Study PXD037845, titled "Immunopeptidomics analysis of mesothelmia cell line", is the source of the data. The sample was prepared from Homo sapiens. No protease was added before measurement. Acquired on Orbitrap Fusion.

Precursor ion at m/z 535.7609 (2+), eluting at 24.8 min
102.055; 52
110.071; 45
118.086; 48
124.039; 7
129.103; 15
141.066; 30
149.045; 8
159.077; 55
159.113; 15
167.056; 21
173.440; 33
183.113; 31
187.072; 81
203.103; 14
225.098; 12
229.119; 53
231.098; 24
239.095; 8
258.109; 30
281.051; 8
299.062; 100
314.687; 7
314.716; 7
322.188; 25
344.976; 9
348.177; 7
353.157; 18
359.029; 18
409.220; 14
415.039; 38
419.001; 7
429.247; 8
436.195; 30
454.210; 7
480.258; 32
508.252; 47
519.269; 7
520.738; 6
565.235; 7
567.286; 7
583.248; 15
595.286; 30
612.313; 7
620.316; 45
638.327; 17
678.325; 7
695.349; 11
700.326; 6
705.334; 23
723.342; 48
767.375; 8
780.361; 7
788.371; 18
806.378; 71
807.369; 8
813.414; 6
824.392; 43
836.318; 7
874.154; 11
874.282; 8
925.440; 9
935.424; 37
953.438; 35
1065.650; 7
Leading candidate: GEAIHSQTEV
Confidence: very high
Close rivals: none close
Error: +3.0 ppm
Bond coverage: 8 of 9
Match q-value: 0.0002
Precursor neutral mass: 1069.507 Da
Order not shown by the fragments: G1-E2
Ions assigned: 102.06 -> E immonium, 110.07 -> H immonium, 118.09 -> y_1, 159.08 -> a_2, 187.07 -> b_2, 203.10 -> internal TE-CO, 225.10 -> internal HS, 229.12 -> y_2-H2O, 231.10 -> internal TE, 258.11 -> b_3, 322.19 -> internal AIH, 348.18 -> y_3, 353.16 -> internal HSQ, 409.22 -> internal AIHS, 480.26 -> a_5, 508.25 -> b_5, 567.29 -> a_6, 595.29 -> b_6, 695.35 -> a_7, 700.33 -> y_6, 705.33 -> b_7-H2O, 723.34 -> b_7, 806.38 -> b_8-H2O, 807.37 -> b_8-NH3, 813.41 -> y_7, 824.39 -> b_8, 925.44 -> a_9, 935.42 -> b_9-H2O, 953.44 -> b_9